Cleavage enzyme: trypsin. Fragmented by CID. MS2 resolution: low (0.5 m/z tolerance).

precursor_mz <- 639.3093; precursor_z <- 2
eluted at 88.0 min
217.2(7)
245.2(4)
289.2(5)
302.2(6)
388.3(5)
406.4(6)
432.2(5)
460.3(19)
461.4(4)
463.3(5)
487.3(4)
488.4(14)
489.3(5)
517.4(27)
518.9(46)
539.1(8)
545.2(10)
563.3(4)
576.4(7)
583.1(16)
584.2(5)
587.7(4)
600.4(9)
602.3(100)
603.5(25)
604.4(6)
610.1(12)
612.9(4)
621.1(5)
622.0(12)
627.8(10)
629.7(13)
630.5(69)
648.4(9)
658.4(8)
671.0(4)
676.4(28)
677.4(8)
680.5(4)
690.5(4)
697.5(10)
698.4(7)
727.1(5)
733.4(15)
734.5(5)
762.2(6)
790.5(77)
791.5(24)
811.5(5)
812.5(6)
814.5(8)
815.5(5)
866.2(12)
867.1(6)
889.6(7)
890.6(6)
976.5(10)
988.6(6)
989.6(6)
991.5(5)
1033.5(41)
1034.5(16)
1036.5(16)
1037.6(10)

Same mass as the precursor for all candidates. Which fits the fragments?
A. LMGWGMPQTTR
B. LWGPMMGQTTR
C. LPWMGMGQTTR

Best fit: A
Matched b and y ions stand at 12 for A, 3 for B and 1 for C.

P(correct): 99%
Peaks accounted for: [(602.3, "y5+"), (790.5, "y7+"), (630.5, "precursor-H2O++"), (1033.5, "y9+"), (676.4, "b6+"), (517.4, "y9++"), (603.5, "y5+ M+1"), (791.5, "y7+ M+1"), (460.3, "a4+"), (583.1, "y10++"), (1034.5, "y9+ M+1"), (733.4, "y6+"), (488.4, "b4+"), (976.5, "y8+"), (545.2, "b5+"), (658.4, "b6-H2O+"), (677.4, "b6+ M+1"), (217.2, "a2+"), (302.2, "b3+"), (734.5, "y6+ M+1"), (489.3, "b4+ M+1"), (245.2, "b2+"), (487.3, "y4-H2O+")]